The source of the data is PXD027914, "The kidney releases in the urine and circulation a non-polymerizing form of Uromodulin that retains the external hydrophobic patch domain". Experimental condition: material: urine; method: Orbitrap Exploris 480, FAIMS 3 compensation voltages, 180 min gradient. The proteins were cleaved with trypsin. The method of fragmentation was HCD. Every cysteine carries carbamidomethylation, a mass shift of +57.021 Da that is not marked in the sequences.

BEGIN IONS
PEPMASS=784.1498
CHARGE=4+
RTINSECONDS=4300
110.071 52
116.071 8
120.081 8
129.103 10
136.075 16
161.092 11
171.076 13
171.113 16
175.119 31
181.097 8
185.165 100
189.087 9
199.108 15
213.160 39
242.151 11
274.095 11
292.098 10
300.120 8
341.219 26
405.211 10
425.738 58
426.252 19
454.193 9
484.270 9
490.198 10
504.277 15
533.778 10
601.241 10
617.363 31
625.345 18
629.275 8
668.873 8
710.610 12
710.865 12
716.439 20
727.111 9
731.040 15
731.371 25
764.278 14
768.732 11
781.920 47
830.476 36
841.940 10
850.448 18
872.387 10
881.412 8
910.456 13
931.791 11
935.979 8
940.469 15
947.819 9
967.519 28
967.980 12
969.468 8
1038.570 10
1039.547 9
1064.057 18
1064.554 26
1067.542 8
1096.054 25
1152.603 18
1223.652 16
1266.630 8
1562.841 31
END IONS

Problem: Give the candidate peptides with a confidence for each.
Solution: VIQPTSGM(+15.99)IGSLSM(+15.99)HPELANAHNVIVTER
Assignment confidence: very high, 99%

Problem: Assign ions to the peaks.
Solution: [(110.071, "immonium H"), (161.092, "internal-TS-CO"), (171.076, "internal-TS-H2O"), (171.113, "internal-IG"), (175.119, "y1"), (181.097, "internal-PT-H2O"), (185.165, "a2"), (189.087, "internal-TS"), (199.108, "internal-PT"), (213.160, "b2"), (242.151, "internal-IQ"), (292.098, "internal-SGM(+15.99)"), (341.219, "b3"), (405.211, "y3"), (484.270, "y8 2+"), (490.198, "internal-PTSGM(+15.99)"), (504.277, "y4"), (617.363, "y5"), (668.873, "y12 2+"), (716.439, "y6"), (731.040, "y20 3+"), (731.371, "y20 3+ iso1"), (768.732, "y21 3+"), (781.920, "y14 2+"), (830.476, "y7"), (841.940, "y15-NH3 2+"), (850.448, "y15 2+"), (910.456, "b26 3+"), (931.791, "y26 3+"), (1038.570, "y9"), (1064.057, "y20-CH4SO 2+"), (1064.554, "y20-CH4SO 2+ iso1"), (1067.542, "y19 2+"), (1096.054, "y20 2+"), (1152.603, "y10"), (1223.652, "y11"), (1562.841, "y14")]

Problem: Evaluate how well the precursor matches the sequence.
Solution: The m/z should be 784.1497 in theory, so the error is +0.2 ppm.